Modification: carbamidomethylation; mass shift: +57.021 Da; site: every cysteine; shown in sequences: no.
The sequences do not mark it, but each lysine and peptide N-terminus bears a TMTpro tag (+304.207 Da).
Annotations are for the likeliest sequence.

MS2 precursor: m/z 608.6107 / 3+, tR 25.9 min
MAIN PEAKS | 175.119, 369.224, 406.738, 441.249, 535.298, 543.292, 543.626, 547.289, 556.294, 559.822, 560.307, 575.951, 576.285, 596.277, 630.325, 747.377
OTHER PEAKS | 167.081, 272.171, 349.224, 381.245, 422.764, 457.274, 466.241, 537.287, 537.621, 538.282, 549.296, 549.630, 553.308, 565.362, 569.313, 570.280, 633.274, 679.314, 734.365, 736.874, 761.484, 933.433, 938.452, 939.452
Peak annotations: [(175.119, "y1"), (272.171, "y2"), (369.224, "y3"), (633.274, "y5"), (349.224, "b3 2+"), (406.738, "b4 2+"), (596.277, "b7 2+"), (535.298, "y5-H3PO4"), (747.377, "y7-H3PO4"), (441.249, "b5-H3PO4 2+"), (547.289, "b7-H3PO4 2+"), (679.314, "b9-H3PO4 2+"), (575.951, "parent-H3PO4 3+"), (576.285, "parent-H3PO4 3+ isotope")]
Proposed peptide: VRHDS[+79.9663]PDPS[+79.9663]PPR
Confidence in the match: almost certain
Modified residues: phosphorylation on S5 and phosphorylation on S9
Monoisotopic mass: 1822.8089 Da
Precursor error: +0.7 ppm
Neutral mass: 1822.810 Da
Stretches of unproven order: V1-H3, S5-D7, P8-S9

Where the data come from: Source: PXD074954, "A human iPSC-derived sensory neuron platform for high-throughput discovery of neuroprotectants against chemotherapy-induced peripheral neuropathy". Sample organism: Homo sapiens. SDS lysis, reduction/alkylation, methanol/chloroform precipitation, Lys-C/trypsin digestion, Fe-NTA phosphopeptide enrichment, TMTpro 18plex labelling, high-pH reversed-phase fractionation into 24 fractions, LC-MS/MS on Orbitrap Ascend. Sample details: run type: fraction series; extract: Fe-NTA phosphopeptide enrichment; fraction: 7. Cleavage enzyme: trypsin. Recorded with HCD fragmentation (instrument: Orbitrap Ascend).